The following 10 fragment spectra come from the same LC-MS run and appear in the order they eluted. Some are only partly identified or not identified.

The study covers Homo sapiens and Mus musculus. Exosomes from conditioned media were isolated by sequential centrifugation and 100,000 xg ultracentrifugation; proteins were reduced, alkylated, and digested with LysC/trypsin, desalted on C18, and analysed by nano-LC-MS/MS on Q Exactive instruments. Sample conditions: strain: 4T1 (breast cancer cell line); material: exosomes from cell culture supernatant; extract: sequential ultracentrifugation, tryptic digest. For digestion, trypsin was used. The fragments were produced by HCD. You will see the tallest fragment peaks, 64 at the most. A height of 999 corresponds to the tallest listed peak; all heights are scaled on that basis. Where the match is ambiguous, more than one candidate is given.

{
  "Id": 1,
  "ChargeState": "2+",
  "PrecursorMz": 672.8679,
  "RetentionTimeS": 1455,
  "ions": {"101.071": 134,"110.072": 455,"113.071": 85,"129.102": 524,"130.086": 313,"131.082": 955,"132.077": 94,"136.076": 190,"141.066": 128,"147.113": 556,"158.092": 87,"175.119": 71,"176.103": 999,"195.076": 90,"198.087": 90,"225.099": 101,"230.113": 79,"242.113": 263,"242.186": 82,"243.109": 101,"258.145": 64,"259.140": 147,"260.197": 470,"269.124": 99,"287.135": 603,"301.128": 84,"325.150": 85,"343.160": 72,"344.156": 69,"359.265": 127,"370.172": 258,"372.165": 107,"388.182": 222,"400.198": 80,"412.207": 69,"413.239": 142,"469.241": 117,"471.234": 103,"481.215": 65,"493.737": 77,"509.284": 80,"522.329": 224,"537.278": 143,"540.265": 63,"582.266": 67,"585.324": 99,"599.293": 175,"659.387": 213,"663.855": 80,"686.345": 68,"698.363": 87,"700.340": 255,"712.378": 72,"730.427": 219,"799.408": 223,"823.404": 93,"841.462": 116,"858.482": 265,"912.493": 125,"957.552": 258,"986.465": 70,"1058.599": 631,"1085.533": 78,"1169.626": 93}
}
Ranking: {"(cam)-TQTVQAHYVLK": 0.70}
Annotation: immonium Q 101.071, immonium H 110.072, y1-H2O 129.102, y1-NH3 130.086, a1 131.082, immonium Y 136.076, y1 147.113, internal-QT 230.113, y2-H2O 242.186, a2 259.140, y2 260.197, b2-H2O 269.124, b2 287.135, internal-HY 301.128, y3 359.265, b3-H2O 370.172, internal-AHY 372.165, b3 388.182, internal-HYV 400.198, b7^2+ 412.207, b4-H2O 469.241, internal-AHYV 471.234, b8^2+ 493.737, y4 522.329, y10-NH3^2+ 585.324, y5 659.387, p-H2O^2+ 663.855, b6 686.345, y6 730.427, b7 823.404, y7-NH3 841.462, y7 858.482, y8 957.552, b8 986.465, y9 1058.599, b9 1085.533, y10-NH3 1169.626

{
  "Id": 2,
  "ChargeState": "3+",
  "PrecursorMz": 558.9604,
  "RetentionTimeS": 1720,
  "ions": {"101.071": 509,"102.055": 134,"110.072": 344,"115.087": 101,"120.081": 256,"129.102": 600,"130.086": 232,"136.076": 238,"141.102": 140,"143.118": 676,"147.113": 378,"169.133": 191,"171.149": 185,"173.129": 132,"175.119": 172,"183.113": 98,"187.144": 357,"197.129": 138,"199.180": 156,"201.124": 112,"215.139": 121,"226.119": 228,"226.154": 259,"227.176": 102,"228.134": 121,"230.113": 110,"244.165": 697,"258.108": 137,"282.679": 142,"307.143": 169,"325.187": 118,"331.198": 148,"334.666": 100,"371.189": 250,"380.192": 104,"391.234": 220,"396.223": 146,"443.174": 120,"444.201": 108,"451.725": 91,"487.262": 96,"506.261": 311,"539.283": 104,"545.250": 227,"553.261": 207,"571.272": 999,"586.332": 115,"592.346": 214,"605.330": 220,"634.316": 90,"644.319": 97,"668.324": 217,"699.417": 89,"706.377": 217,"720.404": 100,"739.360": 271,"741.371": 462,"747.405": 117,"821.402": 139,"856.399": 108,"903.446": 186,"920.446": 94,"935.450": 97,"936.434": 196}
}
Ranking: {"(cam)-LPQPVQVDPVTHC(cam)K": 0.75}
Annotation: immonium Q 101.071, immonium H 110.072, y1-H2O 129.102, y1-NH3 130.086, a1 143.118, y1 147.113, y2 307.143, internal-QPV 325.187, y6^2+ 371.189, b3 396.223, y3 444.201, internal-PVQVD 539.283, y4 545.250, b5 592.346, y5 644.319, b6 720.404, y6 741.371, y7 856.399

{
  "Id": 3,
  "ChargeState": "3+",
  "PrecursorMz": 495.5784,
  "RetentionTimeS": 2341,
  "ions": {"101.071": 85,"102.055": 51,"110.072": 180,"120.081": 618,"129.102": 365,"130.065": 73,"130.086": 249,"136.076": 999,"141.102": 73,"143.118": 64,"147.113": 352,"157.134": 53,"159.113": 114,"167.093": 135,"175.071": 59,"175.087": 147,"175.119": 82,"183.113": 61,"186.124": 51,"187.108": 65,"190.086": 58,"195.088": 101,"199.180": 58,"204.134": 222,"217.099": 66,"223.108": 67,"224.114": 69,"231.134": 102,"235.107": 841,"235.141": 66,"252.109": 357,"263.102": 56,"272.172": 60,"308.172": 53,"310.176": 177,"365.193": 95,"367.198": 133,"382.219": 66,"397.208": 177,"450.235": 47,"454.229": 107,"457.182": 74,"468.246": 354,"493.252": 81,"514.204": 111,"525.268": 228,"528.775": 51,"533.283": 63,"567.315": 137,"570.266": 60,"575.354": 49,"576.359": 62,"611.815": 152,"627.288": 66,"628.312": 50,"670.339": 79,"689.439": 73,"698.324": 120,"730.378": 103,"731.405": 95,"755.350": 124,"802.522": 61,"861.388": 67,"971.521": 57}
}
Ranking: {"DFGH(cam)IQYVASYK": 0.70}
Annotation: immonium Q 101.071, immonium H 110.072, immonium F 120.081, y1-H2O 129.102, y1-NH3 130.086, immonium Y 136.076, y1 147.113, internal-GH(cam)-CO 224.114, a2 235.107, internal-GH(cam) 252.109, b2 263.102, internal-H(cam)I 308.172, y2 310.176, internal-GH(cam)I 365.193, y3 397.208, y4-H2O 450.235, y4 468.246, internal-GH(cam)IQ 493.252, b4 514.204, y5 567.315, y10^2+ 611.815, b5 627.288, y6 730.378, b6 755.350, y8 971.521

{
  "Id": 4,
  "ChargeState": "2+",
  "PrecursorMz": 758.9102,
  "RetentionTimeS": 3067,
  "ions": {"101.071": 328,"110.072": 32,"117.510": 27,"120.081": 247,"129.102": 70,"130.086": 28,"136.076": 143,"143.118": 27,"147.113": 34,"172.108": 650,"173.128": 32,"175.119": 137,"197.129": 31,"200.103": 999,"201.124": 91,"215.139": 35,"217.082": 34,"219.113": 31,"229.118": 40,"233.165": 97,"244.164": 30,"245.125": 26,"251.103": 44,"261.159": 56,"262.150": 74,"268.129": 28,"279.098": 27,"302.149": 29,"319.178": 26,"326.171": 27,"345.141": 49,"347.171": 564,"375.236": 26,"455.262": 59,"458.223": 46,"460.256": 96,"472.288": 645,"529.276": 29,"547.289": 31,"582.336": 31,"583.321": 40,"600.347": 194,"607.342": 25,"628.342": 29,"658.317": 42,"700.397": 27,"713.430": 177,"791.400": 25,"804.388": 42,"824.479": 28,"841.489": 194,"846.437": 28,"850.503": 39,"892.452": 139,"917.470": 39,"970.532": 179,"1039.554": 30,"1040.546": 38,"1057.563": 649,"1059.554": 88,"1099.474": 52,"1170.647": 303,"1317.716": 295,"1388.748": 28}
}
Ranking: {"(cam)-AAFLSEQLQPLSR": 0.90}
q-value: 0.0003
Taxon: Mus musculus
Annotation: a1 101.071, immonium F 120.081, a2 172.108, internal-LS-CO 173.128, y1 175.119, b2 200.103, internal-LS 201.124, internal-SE 217.082, internal-AF 219.113, internal-FL-CO 233.165, y2-NH3 245.125, internal-FL 261.159, y2 262.150, a3 319.178, internal-SEQ 345.141, b3 347.171, y3 375.236, y4-NH3 455.262, internal-LSEQ 458.223, b4 460.256, y4 472.288, b5 547.289, y5-H2O 582.336, y5-NH3 583.321, y5 600.347, b6-H2O 658.317, y6 713.430, b7 804.388, y7 841.489, b8 917.470, y8 970.532, y9-H2O 1039.554, y9-NH3 1040.546, y9 1057.563, y10 1170.647, y11 1317.716, y12 1388.748

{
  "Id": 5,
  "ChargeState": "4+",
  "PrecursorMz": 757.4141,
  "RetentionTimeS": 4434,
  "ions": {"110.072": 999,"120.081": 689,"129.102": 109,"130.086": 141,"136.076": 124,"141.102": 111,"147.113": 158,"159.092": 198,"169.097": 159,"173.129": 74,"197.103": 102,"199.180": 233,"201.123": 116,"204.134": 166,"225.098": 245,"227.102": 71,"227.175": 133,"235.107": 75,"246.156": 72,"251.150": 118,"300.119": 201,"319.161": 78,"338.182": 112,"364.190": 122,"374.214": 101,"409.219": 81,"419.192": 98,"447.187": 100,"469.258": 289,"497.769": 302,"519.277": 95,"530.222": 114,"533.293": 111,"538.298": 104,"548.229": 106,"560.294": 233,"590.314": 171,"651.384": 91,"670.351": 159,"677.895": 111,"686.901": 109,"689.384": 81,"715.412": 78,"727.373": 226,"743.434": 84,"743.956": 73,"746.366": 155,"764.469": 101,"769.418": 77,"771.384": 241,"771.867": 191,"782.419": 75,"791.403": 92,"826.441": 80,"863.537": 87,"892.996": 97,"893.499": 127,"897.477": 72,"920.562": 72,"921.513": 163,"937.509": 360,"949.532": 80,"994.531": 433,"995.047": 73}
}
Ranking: {"LLSHSLLVTLASHLPSDFTPAVHASLD(cam)K": 0.70}
Annotation: immonium H 110.072, immonium F 120.081, y1-H2O 129.102, y1-NH3 130.086, internal-PA-CO 141.102, y1 147.113, internal-PA 169.097, internal-LS-CO 173.129, internal-SH-CO 197.103, a2 199.180, internal-LS 201.123, internal-SH 225.098, b2 227.175, internal-HL 251.150, internal-PSD 300.119, y2 319.161, internal-LSH 338.182, y6^2+ 364.190, internal-LASH 409.219, internal-PSDF 447.187, y9^2+ 497.769, y4 519.277, b5 538.298, y5 590.314, b6 651.384, b13-H2O^2+ 677.895, b13^2+ 686.901, y6 727.373, b7 764.469, y14^2+ 771.384, y7 826.441, b8 863.537, b17^2+ 892.996, b17^2+ isotope 893.499, y8 897.477, y9 994.531

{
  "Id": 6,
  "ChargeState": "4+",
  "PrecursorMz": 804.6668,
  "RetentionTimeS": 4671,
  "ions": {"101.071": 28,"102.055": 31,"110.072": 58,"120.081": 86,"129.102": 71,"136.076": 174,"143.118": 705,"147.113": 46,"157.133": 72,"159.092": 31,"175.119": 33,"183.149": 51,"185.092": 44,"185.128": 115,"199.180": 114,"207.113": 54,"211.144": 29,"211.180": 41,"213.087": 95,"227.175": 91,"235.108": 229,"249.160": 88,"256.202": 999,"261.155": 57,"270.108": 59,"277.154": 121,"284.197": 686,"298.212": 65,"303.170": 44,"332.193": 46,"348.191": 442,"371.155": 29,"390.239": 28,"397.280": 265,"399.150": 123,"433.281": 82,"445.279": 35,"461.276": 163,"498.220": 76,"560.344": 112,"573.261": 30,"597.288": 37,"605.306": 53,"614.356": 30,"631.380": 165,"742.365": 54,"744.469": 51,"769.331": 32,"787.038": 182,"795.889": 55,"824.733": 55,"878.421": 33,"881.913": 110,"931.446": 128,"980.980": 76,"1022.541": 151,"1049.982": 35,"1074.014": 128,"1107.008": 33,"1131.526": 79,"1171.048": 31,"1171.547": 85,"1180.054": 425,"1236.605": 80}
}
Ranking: {"(cam)-LLIYAILPDGEVVGDSARYEIEHC(cam)LANK": 0.65}
Annotation: immonium E 102.055, immonium H 110.072, y1-H2O 129.102, immonium Y 136.076, a1 143.118, y1 147.113, internal-AI-CO 157.133, internal-LP-CO 183.149, internal-PD-CO 185.092, internal-AI 185.128, internal-LI-CO 199.180, internal-YA-CO 207.113, internal-LP 211.144, internal-PD 213.087, internal-LI 227.175, internal-YA 235.108, internal-IY-CO 249.160, a2 256.202, y2 261.155, internal-PDG 270.108, internal-IY 277.154, b2 284.197, internal-AIL 298.212, y3 332.193, internal-IYA 348.191, internal-LIY 390.239, b3 397.280, internal-PDGE 399.150, y4 445.279, internal-LIYA 461.276, internal-PDGEV 498.220, b4 560.344, internal-PDGEVV 597.288, y5 605.306, b5 631.380, y6 742.365, b6 744.469, y21^3+ 787.038, y13^2+ 795.889, y22^3+ 824.733, y15^2+ 881.913, y16^2+ 931.446, y17^2+ 980.980, y19^2+ 1074.014, y20^2+ 1131.526, y21-H2O^2+ 1171.048, y21-NH3^2+ 1171.547, y21^2+ 1180.054, y22^2+ 1236.605

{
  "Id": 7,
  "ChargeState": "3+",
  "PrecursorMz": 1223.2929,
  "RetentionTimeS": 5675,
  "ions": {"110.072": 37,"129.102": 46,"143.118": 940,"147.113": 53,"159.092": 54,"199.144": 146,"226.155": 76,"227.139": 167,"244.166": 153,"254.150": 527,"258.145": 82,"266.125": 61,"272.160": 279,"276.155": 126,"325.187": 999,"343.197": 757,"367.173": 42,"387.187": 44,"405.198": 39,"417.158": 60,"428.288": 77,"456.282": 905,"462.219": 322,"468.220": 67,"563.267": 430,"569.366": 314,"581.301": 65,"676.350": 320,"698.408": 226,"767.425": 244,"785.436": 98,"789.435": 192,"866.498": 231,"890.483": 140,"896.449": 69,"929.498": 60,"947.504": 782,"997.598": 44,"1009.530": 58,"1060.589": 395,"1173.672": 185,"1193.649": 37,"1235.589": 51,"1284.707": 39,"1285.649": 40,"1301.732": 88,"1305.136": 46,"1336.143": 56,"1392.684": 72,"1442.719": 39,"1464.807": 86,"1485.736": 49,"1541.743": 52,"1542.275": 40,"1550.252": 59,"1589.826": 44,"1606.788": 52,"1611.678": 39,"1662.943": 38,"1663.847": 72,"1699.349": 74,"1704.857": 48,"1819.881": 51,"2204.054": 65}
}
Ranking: {"(cam)-LTALIESVLTTHQPTWDDC(cam)QQLLGTLLTGEEK": 0.75}
Annotation: immonium H 110.072, y1-H2O 129.102, a1 143.118, y1 147.113, immonium W 159.092, a2 244.166, b2-H2O 254.150, y2-H2O 258.145, internal-HQ 266.125, b2 272.160, y2 276.155, b3-H2O 325.187, b3 343.197, internal-THQ 367.173, y3-H2O 387.187, y3 405.198, internal-C(cam)QQ 417.158, a4 428.288, b4 456.282, y4 462.219, internal-TTHQ 468.220, y5 563.267, b5 569.366, y6 676.350, b6 698.408, b7-H2O 767.425, b7 785.436, y7 789.435, b8-H2O 866.498, y8 890.483, y9-H2O 929.498, y9 947.504, b9 997.598, y10 1060.589, y11 1173.672, y12-NH3 1284.707, y12 1301.732, y23^2+ 1336.143, y24^2+ 1392.684, b13 1464.807, y26^2+ 1485.736, y27-NH3^2+ 1541.743, y27^2+ 1550.252, y14 1589.826, y28^2+ 1606.788, y15 1704.857, y16 1819.881, y19 2204.054

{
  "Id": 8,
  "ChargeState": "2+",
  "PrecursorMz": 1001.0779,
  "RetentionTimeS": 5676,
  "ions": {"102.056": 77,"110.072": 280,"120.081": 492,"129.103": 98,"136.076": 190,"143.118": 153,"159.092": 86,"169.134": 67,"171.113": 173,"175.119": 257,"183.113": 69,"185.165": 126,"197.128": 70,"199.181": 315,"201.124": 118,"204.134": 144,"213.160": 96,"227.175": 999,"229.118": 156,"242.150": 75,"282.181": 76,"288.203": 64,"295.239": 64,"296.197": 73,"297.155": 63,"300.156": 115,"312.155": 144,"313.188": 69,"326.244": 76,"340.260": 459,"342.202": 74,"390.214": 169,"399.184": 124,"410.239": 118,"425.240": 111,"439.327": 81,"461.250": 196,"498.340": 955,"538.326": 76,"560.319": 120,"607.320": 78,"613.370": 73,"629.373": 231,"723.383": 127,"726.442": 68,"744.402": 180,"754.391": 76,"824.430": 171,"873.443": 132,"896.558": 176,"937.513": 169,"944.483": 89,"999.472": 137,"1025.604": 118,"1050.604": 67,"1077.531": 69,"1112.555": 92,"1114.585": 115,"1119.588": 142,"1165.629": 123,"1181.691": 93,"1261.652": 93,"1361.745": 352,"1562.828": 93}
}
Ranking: none found

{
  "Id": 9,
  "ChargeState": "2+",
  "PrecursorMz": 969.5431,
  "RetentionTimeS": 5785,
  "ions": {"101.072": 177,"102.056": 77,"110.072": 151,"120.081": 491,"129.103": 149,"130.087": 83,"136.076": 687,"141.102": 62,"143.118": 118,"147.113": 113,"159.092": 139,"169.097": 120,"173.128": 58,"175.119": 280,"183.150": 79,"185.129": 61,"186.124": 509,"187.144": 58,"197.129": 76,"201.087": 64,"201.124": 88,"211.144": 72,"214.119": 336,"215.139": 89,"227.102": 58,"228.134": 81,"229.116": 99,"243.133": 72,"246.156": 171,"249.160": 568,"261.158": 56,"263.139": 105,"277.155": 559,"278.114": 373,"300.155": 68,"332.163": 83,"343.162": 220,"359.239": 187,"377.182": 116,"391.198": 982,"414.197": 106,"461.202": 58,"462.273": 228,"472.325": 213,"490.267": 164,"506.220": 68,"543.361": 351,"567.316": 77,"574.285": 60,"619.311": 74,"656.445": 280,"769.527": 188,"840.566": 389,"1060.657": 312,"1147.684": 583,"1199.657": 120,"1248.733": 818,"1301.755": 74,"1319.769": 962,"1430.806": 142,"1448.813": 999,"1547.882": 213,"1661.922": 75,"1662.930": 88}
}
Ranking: none found

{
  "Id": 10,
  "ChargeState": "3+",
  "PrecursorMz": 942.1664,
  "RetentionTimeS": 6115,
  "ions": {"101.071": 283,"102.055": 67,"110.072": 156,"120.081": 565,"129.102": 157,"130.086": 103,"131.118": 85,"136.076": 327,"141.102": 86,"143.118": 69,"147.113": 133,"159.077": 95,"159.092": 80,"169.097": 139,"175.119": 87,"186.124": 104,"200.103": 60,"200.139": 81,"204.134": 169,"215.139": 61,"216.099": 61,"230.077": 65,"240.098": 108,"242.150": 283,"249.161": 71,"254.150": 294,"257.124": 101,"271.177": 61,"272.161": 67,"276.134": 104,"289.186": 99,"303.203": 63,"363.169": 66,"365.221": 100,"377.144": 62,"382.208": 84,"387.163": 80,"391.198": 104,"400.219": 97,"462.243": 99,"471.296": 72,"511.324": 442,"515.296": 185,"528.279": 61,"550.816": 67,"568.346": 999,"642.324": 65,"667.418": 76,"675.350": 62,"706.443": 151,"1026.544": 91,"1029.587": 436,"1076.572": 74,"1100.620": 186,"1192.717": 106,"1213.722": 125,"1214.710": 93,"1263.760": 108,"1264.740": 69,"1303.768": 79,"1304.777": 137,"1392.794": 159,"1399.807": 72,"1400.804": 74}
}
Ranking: none found